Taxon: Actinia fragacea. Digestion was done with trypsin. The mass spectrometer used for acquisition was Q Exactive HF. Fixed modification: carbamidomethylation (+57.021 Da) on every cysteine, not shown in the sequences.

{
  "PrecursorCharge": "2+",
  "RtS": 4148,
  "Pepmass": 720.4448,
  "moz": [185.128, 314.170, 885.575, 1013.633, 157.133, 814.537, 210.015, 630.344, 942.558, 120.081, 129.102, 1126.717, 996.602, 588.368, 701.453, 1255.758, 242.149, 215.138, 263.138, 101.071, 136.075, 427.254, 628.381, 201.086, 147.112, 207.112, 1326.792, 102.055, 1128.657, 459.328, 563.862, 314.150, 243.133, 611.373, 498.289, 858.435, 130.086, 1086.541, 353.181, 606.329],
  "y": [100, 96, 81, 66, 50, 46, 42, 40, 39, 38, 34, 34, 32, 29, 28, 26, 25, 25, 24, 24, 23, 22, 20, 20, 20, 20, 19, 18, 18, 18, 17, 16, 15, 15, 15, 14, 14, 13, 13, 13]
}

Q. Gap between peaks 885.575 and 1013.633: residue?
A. Measured gap 128.058 versus residue mass 128.059: a match to glutamine (Q).

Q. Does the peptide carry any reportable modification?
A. None to report.

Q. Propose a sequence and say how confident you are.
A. IAELQALIEALKK (0.99)

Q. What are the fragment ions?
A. 101.071 is Imm-Q | 102.055 is Imm-E | 129.102 is y1-H2O | 130.086 is y1-NH3 | 147.112 is y1 | 157.133 is a2 | 185.128 is b2 | 201.086 is internal AE | 215.138 is internal EL-CO | 242.149 is internal LQ | 243.133 is internal EL | 314.170 is b3 | 427.254 is b4 | 459.328 is y4 | 563.862 is y10 2+ | 588.368 is y5 | 628.381 is y11 2+ | 701.453 is y6 | 814.537 is y7 | 885.575 is y8 | 996.602 is y9-NH3 | 1013.633 is y9 | 1126.717 is y10 | 1255.758 is y11 | 1326.792 is y12

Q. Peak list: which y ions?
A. y1, y4, y5, y6, y7, y8, y9, y10, y11 and y12.

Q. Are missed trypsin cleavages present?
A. 1 altogether: after K12.

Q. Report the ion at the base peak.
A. Ion b2 is the peak at m/z 185.128: the first 2 residues (IA), charge 1+.